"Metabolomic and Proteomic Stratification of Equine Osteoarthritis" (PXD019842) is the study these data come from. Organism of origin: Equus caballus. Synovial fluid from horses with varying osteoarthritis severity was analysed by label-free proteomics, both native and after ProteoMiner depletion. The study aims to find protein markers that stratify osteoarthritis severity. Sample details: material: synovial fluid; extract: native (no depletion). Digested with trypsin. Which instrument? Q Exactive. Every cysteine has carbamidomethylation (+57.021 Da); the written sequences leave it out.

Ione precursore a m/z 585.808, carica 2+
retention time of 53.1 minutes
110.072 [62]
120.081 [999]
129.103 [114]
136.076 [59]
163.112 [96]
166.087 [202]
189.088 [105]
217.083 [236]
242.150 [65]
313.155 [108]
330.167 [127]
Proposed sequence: SELLQVSTFF - 0.80
Peak annotations: 166.087 [y(1)+], 313.155 [y(2)+], 217.083 [b(2)+], 330.167 [b(3)+], 189.088 [a(2)+], 242.150 [int(LQ)], 120.081 [imm F]